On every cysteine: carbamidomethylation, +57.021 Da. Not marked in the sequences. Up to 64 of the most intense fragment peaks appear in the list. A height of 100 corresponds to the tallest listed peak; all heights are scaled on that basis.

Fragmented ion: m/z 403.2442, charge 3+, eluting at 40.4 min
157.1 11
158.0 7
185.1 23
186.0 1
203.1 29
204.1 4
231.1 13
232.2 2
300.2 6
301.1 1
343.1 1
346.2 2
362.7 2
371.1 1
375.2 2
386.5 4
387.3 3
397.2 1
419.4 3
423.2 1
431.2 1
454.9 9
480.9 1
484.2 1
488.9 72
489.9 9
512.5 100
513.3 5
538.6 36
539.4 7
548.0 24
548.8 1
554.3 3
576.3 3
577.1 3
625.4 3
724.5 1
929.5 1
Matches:
1. LADALVLHSIR | 99%
Modifications: none
Monoisotopic mass: 1206.7085 Da
Precursor error: +1.9 ppm
Bonds covered: 7 of 10
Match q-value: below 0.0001
Organism: Cutibacterium granulosum
Precursor neutral mass: 1206.711 Da
What each peak is: 157.1 (y1-H2O or a2); 185.1 (b2); 300.2 (b3); 375.2 (y3); 419.4 (y7 2+); 454.9 (y8 2+); 484.2 (b5); 512.5 (y9 2+); 548.0 (y10 2+); 625.4 (y5); 724.5 (y6)

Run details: The sample material stems from Cutibacterium granulosum DSM 20700. Digestion: trypsin. Acquisition: CID on Orbitrap Fusion Lumos. MS2 resolution: low (0.5 m/z tolerance).